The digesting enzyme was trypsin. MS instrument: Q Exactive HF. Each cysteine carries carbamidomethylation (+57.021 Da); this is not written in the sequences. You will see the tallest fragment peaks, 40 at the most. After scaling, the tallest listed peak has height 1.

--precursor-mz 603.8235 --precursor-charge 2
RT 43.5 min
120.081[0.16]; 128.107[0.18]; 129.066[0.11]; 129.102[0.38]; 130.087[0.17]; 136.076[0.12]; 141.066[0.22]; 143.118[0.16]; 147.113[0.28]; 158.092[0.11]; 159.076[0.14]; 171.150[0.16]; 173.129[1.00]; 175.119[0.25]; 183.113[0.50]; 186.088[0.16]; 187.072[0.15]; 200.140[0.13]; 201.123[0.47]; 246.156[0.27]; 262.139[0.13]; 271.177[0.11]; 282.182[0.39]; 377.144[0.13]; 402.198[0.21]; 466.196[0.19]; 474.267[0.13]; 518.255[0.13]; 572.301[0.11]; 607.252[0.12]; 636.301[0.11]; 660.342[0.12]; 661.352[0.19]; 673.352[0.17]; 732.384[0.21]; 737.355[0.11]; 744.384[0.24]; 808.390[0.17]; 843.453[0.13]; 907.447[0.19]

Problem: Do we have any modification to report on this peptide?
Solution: Yes, it is modified: oxidation on M10.

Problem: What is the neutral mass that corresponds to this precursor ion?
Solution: 1205.632 Da; that is (m/z − 1.00728) times 2.

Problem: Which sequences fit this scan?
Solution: VTVVATGIGM(+15.99)DK (confidence 99%)

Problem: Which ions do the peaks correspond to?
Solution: 173.13 (a(2)); 183.11 (b(2)-18); 201.12 (b(2)); 282.18 (b(3)-18); 129.10 (y(1)-18); 147.11 (y(1)); 744.38 (y(8)-64); 141.07 (internal-TG-18); 402.20 (y(4)-64); 466.20 (y(4)); 907.45 (y(9)); 130.09 (y(1)-17); 673.35 (y(7)-64); 808.39 (y(8)); 159.08 (internal-TG); 262.14 (y(2)); 843.45 (y(9)-64); 572.30 (y(6)-64); 737.36 (y(7)); 636.30 (y(6))

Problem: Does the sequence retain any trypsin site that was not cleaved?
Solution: Count: 0.